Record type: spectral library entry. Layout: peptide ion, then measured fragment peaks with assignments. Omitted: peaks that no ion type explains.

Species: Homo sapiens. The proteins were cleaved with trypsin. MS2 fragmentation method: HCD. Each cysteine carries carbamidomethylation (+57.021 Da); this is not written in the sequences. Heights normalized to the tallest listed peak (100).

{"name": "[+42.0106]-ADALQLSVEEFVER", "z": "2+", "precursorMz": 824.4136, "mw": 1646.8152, "mz": [114.055,120.081,175.119,229.082,242.150,272.125,300.119,304.161,385.210,403.231,413.203,445.194,541.262,550.299,609.312,654.345,679.341,790.380,808.379,907.452,976.477,994.486,1107.570,1217.617,1218.603,1235.629,1348.708], "intensity": [4,4,13,24,7,23,100,6,3,5,40,2,5,10,2,6,11,2,17,16,3,53,31,4,7,22,4], "label": ["b1","immonium F","y1","b2","LQ internal","a3","b3","y2","a4","y3","b4","SVEE internal","b5","y4","y10-H2O²⁺","b6","y5","y6-H2O","y6","y7","y8-H2O","y8","y9","y10-H2O","y10-NH3","y10","y11"]}
How sure: 0.99

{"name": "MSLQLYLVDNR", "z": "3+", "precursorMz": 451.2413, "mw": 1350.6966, "mz": [136.076,173.128,175.119,201.125,242.150,272.136,289.163,314.154,329.183,404.189,460.223,503.259,555.296,573.312,616.343,779.406], "intensity": [97,7,8,5,6,7,100,8,8,36,21,56,8,19,60,10], "label": ["immonium Y","SL-CO internal","y1","SL internal","LQ internal","y2-NH3","y2","b3-H2O","SLQ internal","y3","b4","y4","b5-H2O","b5","y5","y6"]}
How sure: 0.99

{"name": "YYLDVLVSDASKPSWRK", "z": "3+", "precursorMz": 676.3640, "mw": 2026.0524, "mz": [129.103,136.077,147.114,185.166,187.109,201.125,213.161,215.105,229.120,249.161,277.156,299.141,327.137,328.189,392.185,427.258,440.222,441.275,491.253,537.793,555.249,581.310,630.843,673.384,687.386,736.920,794.435,841.971,850.977,888.515,932.510,959.551,1074.577,1161.610,1260.684,1373.770], "intensity": [8,85,3,4,2,3,6,6,5,3,3,100,39,25,5,5,3,9,4,3,5,13,22,36,30,22,43,5,77,8,14,12,6,26,12,3], "label": ["y1-H2O","immonium Y","y1","VL-CO internal","VS internal","LD-CO internal","VL internal","DV internal","LD internal","YL-CO internal","YL internal","a2","b2","y5-H2O²⁺","YLD internal","DVLV internal","b3","LDVL internal","YLDV internal","y9²⁺","b4","y10²⁺","y11²⁺","y5","y12²⁺","y13²⁺","y14²⁺","y15-H2O²⁺","y15²⁺","y7","y16²⁺","y8","y9","y10","y11","y12"]}
How sure: 0.99